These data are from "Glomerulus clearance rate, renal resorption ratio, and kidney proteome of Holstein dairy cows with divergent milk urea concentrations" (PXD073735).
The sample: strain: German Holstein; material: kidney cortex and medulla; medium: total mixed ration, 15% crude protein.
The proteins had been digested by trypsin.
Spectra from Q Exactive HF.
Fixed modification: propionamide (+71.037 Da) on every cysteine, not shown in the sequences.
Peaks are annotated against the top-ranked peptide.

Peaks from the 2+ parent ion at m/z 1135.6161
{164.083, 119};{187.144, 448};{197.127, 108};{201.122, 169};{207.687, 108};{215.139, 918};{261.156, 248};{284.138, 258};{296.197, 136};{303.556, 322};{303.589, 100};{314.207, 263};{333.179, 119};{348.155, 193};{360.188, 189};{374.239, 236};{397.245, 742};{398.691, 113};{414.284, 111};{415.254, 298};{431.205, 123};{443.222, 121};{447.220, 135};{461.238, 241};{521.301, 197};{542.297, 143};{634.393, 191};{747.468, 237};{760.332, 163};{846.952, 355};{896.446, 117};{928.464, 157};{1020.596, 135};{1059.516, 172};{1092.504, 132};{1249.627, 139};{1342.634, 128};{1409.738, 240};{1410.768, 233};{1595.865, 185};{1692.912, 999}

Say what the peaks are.
261.156  y2 +NK
374.239  y3 +L
521.301  y4 +F
634.393  y5 +L
747.468  y6 +I
1020.596  y9 +SSV
1595.865  y13
1692.912  y14 +P
846.952  y14^2
215.139  b2 +TI
314.207  b3 +V
415.254  b4 +T
197.127  b2-H2O
296.197  b3-H2O
397.245  b4-H2O
187.144  a2
201.122  int VT
284.138  int PW
431.205  int PWF
461.238  int VTYP

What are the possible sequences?
* TIVTYPWFQNSSVILFLNK (high)

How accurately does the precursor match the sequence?
Calc. m/z 1135.6146, error +1.3 ppm.

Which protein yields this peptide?
Guanine nucleotide-binding protein subunit alpha-11 (GNA11, P38409), residues 257 to 275.